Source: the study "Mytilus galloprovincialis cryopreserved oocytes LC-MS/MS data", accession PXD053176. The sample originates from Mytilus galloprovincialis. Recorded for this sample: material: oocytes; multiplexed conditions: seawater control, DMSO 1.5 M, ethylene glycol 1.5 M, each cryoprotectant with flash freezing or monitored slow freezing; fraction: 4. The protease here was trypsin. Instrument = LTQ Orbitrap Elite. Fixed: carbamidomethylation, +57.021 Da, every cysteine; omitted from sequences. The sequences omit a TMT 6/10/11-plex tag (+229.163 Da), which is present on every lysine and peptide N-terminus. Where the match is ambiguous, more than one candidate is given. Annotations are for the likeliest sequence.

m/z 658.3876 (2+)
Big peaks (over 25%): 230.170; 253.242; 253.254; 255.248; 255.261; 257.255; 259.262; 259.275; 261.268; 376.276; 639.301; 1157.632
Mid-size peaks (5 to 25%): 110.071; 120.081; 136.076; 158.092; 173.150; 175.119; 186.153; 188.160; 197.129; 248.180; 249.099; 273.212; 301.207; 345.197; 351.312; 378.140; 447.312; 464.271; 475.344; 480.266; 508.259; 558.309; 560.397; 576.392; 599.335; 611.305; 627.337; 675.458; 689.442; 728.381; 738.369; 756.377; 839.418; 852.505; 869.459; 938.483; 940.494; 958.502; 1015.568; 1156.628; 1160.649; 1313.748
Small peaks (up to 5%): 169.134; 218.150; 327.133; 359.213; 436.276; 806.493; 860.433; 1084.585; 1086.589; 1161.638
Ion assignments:
  230.170 whole tag
  376.276 y1
  756.377 b4
  273.212 a1
  447.312 y2
  738.369 b4-H2O
  301.207 b1
  464.271 b2
  1015.568 y6
  869.459 b5
  136.076 imm Y
  689.442 y4
  560.397 y3
  627.337 b3
  940.494 b6
  852.505 y5
  599.335 a3
  728.381 a4
  436.276 a2
Shortlist:
1) AYYELAK | 99%
Chemical formula: C57[13C]8H100N10[15N]2O16
Explained intensity: 26%
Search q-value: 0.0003
Organism: Mytilus galloprovincialis
Neutral mass: 1314.761 Da
Residues whose order the peaks leave open: none
Probably co-isolated: DYMVTVK/2 at m/z 657.38, with y2 475.344, b2 508.259, y3 576.392, b3 639.301, y4 675.458, b5 839.418, b6 938.483